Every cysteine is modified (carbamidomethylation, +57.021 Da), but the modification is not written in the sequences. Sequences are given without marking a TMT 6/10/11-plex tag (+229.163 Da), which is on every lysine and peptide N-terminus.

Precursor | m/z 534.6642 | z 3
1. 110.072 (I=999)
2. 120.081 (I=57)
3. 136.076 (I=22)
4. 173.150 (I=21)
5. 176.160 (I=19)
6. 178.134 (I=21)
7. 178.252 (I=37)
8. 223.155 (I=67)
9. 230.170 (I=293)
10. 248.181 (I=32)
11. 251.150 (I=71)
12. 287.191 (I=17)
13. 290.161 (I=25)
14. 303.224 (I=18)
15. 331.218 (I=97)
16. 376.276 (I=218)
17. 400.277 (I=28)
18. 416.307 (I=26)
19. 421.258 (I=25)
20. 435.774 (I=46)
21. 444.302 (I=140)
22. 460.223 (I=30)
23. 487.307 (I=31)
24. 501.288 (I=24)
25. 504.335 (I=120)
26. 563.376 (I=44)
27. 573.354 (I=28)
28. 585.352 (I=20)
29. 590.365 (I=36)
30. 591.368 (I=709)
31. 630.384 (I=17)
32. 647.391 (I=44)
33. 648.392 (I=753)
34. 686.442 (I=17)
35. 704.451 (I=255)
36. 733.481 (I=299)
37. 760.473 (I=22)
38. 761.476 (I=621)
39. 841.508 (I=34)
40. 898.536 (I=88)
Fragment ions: 376.276 [y(1) +K], 504.335 [y(2) +Q], 704.451 [y(4) +LS], 841.508 [y(5) +H], 421.258 [y(5)++], 331.218 [b(1) +T], 444.302 [b(2) +L], 591.368 [b(3) +F], 648.392 [b(4) +G], 761.476 [b(5) +L], 898.536 [b(6) +H], 487.307 [y(2)-NH3], 573.354 [y(3)-H2O], 686.442 [y(4)-H2O], 630.384 [b(4)-H2O], 303.224 [a(1)], 416.307 [a(2)], 563.376 [a(3)], 733.481 [a(5)], 223.155 [int(LH-CO)], 251.150 [int(LH)], 110.072 [H immonium], 120.081 [F immonium], 230.170 [tag ion]
Proposed sequence: TLFGLHLSQK [0.99]
Mods: only the fixed ones; Chemical formula: C69[13C]8H126N16[15N]2O18; Explained intensity: 92%; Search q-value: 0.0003; Species: Homo sapiens; Stretches of unproven order: L7-S8

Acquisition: The sample was sourced from Homo sapiens. Recorded for this sample: material: secretome (cell culture supernatant). The proteins had been digested by trypsin. Instrument: Q Exactive.